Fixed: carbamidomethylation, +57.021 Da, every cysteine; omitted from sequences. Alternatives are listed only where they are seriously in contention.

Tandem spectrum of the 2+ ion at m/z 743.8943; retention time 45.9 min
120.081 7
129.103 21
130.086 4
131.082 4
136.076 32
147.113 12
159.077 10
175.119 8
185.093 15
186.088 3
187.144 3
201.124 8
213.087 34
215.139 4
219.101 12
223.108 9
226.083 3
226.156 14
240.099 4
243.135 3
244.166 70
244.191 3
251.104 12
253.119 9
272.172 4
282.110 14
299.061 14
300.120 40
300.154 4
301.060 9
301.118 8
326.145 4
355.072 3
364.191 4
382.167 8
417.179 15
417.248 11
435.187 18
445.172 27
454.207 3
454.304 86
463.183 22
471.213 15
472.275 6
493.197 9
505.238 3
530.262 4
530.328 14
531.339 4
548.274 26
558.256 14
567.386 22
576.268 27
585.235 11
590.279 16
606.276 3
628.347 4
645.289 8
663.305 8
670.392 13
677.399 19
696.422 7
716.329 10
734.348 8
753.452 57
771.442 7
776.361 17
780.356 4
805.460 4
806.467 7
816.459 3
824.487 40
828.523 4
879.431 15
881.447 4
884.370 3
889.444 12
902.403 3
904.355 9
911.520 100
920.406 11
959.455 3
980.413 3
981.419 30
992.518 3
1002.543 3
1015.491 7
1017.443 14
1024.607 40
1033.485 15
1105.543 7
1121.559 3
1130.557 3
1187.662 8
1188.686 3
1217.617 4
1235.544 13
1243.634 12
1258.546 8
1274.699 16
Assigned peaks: y(1)-H2O at 129.103, y(1)-NH3 at 130.086, internal SA-CO at 131.082, imm Y at 136.076, y(1) at 147.113, internal SA at 159.077, a(2) at 185.093, internal LS at 201.124, b(2) at 213.087, internal EI-CO at 215.139, internal SY-CO at 223.108, y(2)-H2O at 226.156, internal EI at 243.135, y(2) at 244.166, internal SY at 251.104, b(3)-H2O at 282.110, b(3) at 300.120, internal GEI at 300.154, a(4) at 435.187, b(4)-H2O at 445.172, y(4) at 454.304, b(4) at 463.183, a(5) at 548.274, b(5)-H2O at 558.256, y(5) at 567.386, b(5) at 576.268, b(6)-H2O at 645.289, b(6) at 663.305, b(7)-H2O at 716.329, y(7) at 753.452, y(8) at 824.487, y(9) at 911.520, b(9) at 920.406, y(10) at 1024.607, b(10) at 1033.485, y(11) at 1187.662, b(12) at 1243.634, y(12) at 1274.699
Peptide candidates: {"PDSYLSAGEIPLPK": "very high"}
Modifications: none | Calculated mass: 1485.7715 Da | Share of listed intensity explained: 65% | Bond coverage: 10 of 13 | Neutral mass: 1485.774 Da | Stretches of unproven order: P1-D2, G8-E9, P11-L12

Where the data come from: Sample origin: Homo sapiens. Fragmentation was done with HCD.